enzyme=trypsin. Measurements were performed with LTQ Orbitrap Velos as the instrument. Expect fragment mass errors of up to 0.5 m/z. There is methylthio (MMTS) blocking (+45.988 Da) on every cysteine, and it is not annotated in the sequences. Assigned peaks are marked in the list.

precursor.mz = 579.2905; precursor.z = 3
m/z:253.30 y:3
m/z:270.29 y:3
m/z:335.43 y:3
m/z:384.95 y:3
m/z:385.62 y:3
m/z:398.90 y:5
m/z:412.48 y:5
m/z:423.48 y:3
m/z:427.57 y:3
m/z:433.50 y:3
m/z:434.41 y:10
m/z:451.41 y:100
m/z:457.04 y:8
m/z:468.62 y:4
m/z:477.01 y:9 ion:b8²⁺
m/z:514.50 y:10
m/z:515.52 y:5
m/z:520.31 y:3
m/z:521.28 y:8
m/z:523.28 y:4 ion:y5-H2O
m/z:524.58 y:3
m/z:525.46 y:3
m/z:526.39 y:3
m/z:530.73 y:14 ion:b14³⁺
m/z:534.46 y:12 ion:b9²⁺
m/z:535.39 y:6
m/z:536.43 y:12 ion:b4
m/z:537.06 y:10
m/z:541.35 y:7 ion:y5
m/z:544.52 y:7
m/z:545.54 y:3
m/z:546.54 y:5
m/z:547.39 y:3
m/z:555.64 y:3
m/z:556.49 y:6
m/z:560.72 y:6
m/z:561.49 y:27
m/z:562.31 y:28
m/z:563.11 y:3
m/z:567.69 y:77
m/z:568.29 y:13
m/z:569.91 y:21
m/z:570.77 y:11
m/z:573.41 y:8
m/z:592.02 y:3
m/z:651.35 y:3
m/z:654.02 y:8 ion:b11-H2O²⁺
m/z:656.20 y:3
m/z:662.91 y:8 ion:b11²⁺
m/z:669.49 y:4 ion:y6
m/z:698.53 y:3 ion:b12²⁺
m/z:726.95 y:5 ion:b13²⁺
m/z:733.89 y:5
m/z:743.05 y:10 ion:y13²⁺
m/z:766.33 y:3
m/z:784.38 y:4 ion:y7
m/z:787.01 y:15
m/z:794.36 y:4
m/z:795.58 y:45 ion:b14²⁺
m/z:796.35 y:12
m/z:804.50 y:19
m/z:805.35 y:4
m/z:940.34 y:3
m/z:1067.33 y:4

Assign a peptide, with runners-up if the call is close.
NHRQPYGVDKEAGHK - 99%